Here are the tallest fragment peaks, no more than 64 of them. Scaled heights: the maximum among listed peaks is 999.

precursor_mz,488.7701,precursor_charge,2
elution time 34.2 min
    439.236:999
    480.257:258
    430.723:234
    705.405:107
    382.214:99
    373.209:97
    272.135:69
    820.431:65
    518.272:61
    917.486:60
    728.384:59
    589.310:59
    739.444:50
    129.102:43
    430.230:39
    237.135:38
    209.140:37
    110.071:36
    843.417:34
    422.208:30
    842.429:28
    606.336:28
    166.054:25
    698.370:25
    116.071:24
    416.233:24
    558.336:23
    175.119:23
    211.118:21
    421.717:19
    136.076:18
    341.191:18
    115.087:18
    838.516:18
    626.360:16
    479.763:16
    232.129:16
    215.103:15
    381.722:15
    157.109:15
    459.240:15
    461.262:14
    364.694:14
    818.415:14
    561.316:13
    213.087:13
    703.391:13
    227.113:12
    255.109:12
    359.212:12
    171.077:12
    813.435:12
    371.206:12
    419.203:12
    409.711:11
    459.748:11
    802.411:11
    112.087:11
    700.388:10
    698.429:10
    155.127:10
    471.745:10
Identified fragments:
ion	m/z
y2	232.129
y5	558.336
y6	705.405
y7	820.431
b2	272.135
b3	419.203
b4	518.272
b5	589.310
b6(2+)	373.209
b7(2+)	430.230
y2-17	215.103
y3-17	371.206
b2-17	255.109
b6-17	728.384
b6-17(2+)	364.694
b7-17	842.429
b7-17(2+)	421.717
a5	561.316
precursor-18(2+)	479.763
precursor-17(2+)	480.257
immonium R-17	112.087
Best candidate: RDFVARNV
Est. probability: 0.99
Formula: C42H69N15O12
Precursor mass error: +0.6 ppm
Bonds covered: 7 of 7
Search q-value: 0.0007
Protein match: Retrotransposon-derived protein PEG10 (PEG10, Q86TG7)
Taxon: Homo sapiens
Neutral mass: 975.526 Da
Order not fixed by the main ion series: none

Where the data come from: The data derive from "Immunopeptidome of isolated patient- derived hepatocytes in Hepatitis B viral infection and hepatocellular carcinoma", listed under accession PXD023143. The specimen is from Homo sapiens. The peptides went into the measurement without being digested by a protease. Acquisition details: instrument Orbitrap Fusion Lumos, fragmentation HCD.